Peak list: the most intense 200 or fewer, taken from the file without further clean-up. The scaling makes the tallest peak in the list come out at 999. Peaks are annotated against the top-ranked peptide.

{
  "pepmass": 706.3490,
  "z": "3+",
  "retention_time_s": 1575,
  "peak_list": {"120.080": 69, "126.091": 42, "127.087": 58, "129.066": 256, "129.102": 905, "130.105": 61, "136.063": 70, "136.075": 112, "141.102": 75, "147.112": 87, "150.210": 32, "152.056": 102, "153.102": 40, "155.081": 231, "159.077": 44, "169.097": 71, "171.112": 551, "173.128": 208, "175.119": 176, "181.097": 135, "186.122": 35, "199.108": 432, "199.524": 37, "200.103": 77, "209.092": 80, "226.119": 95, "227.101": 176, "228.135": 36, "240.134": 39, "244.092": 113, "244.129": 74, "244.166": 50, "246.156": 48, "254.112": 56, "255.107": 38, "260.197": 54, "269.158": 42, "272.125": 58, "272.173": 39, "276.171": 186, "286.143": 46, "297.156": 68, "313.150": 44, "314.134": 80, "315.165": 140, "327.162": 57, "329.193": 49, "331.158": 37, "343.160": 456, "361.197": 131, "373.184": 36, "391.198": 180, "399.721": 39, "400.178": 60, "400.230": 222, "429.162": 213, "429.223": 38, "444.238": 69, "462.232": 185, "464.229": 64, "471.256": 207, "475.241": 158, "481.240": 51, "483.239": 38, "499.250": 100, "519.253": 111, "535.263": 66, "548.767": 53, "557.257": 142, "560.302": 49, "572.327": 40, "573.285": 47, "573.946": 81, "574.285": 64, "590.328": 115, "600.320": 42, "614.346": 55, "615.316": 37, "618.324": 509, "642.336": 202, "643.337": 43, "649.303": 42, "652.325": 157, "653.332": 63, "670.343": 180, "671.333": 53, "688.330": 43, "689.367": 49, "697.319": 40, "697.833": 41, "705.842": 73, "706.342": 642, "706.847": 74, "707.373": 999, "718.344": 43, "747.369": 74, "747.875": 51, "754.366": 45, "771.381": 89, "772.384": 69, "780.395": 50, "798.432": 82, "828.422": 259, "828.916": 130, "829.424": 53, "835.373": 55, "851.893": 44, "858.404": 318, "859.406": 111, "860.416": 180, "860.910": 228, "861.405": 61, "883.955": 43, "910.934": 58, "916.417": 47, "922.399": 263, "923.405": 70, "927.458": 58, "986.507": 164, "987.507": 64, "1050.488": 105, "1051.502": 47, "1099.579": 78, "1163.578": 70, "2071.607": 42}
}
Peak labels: y1 +R 175.12, y2 +A 246.16, y4 +AM(ox) 464.23, y5 +A 535.26, y6 +N 649.30, y8 +EG 835.37, y9 +S 922.40, y10 +K 1050.49, y11 +L 1163.58, y14++ +SDK 747.37, y16++ +PE 860.42, y17++ +T 910.93, b2 +AG 129.07, b3 +A 200.10, b4 +P 297.16, y3-CH4SO 329.19, y4-CH4SO 400.23, y9-CH4SO 858.40, y11-CH4SO 1099.58, y11-H2O++ 573.29, y16-CH4SO++ 828.42, y16-NH3++ 851.89, b14-NH3++ 697.83, a4 269.16, precursor+++ 706.34, y14++ M+1 747.88, y9-CH4SO M+1 859.41, y16++ M+1 860.91, y16++ M+2 861.41, y9 M+1 923.41
Best match: AGAPTPESDKLKSEGNAAM(ox)AR - 90%
Modified residues: oxidation on M19
Chemical formula: C86H145N27O33S
Error: +1.6 ppm
Intensity explained: 26%
Bonds covered: 14 of 20
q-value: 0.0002

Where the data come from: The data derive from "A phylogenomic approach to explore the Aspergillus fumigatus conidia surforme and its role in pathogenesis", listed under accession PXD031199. Conditions of this sample: material: conidial surface peptides (trypsin shaving); medium: potato dextrose agar. Protease for the digest: trypsin. The instrument in this experiment was Q Exactive HF.